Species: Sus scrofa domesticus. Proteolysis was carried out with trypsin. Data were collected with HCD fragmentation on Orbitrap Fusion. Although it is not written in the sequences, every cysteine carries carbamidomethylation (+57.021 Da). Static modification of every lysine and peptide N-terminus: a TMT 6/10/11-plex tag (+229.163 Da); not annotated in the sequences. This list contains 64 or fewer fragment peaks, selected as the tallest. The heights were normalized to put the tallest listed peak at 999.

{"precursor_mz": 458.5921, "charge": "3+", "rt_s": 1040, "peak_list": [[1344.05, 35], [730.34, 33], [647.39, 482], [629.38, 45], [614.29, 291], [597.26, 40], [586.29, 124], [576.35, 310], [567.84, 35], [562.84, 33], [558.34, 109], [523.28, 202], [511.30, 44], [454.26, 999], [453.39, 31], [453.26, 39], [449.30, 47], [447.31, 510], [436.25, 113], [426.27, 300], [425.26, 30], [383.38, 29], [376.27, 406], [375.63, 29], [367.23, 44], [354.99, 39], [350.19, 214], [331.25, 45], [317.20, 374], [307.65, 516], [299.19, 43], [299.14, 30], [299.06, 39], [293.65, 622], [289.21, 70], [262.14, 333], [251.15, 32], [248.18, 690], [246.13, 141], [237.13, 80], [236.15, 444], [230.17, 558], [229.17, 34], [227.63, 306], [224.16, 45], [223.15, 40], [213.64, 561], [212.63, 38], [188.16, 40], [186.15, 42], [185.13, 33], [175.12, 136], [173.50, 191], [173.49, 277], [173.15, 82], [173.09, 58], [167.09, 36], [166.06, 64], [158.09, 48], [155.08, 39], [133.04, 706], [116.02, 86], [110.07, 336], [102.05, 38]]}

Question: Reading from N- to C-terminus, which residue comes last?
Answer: Lysine, i.e. K.

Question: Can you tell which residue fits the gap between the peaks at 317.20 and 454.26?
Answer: The residue mass of histidine (H) is 137.06, which matches the gap of 137.06.

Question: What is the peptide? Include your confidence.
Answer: SHCIAEAK
Probability: 0.99

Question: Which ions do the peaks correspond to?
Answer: 454.26 -> b2, 133.04 -> immonium C(cam), 230.17 -> intact tag, 307.65 -> b3^2, 447.31 -> y2, 647.39 -> y4, 376.27 -> y1, 317.20 -> b1, 110.07 -> immonium H, 576.35 -> y3, 227.63 -> b2^2, 426.27 -> a2, 614.29 -> b3, 586.29 -> a3, 436.25 -> b2-H2O, 558.34 -> y3-H2O, 289.21 -> a1, 224.16 -> y2^2, 629.38 -> y4-H2O, 102.05 -> immonium E, 185.13 -> IA internal